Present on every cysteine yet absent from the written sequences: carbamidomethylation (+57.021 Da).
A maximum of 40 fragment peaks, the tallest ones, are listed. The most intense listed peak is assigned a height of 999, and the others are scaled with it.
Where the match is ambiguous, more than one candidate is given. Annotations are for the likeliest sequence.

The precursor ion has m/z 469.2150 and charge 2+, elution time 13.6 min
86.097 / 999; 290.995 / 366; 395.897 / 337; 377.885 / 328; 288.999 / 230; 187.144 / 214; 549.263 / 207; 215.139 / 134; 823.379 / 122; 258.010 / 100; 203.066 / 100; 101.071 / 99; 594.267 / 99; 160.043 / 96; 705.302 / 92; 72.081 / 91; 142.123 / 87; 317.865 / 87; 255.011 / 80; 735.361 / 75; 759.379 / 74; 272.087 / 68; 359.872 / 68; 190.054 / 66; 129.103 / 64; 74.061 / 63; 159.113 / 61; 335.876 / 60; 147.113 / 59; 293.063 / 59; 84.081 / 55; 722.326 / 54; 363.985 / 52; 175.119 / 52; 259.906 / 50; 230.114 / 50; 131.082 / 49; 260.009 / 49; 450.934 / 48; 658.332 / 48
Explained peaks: 175.12 -> y1 +R, 549.26 -> y5, 735.36 -> y7 +SV, 203.07 -> b2 +SD, 272.09 -> b3-H2O, 72.08 -> immonium V
ID: SDSVSASER
Confidence: high, 90%
Competing matches: none
Chemical formula: C35H60N12O18 | Theoretical neutral mass: 936.4149 Da | Share of listed intensity explained: 12% | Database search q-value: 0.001 | Protein: 17S U2 SnRNP complex component HTATSF1 (HTATSF1, O43719) | Residues: 385-393 | Neutral mass: 936.415 Da | Order not fixed by the main ion series: S1-D2, S3-V4, S5-E8

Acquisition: Species: Homo sapiens. The peptides result from digestion with trypsin. Precursors were fragmented using HCD; instrument: Q Exactive HF.